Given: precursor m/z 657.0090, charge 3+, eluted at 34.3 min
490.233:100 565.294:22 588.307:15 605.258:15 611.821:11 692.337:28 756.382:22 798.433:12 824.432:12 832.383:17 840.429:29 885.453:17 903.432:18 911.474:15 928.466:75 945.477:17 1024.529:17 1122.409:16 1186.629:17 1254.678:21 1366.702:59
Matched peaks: y4 at 490.23, y5 at 605.26, y7 at 832.38, y8 at 945.48, y10++ at 565.29, y11 at 1186.63, y14++ at 756.38, y18++ at 928.47, b9 at 840.43, b11 at 1024.53, b18-NH3++ at 903.43
Top hit: ISSGITSHGLALNIDPDMK (90%)
Modifications: none | Precursor mass error: +3.3 ppm | Intensity explained: 63% | From protein: Octanoyltransferase LIP2, mitochondrial (LIP2, Q9SXP7) | Location: 152-170 | Organism: Arabidopsis thaliana | Order not shown by the fragments: S2-I5, T6-H8, L10-A11, N13-I14, P16-K19

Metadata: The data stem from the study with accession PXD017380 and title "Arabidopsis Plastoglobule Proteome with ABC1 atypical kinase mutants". The sample material stems from Arabidopsis thaliana. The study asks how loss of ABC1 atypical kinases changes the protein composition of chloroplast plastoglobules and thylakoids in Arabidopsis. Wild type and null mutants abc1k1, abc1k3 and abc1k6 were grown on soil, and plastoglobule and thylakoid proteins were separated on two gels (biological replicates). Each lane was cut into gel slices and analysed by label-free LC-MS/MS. Sample details: strain: Col-0; time: 2.5 weeks growth; medium: soil, 16 hour photoperiod. The proteins underwent trypsin digestion. Acquisition instrument: Q Exactive.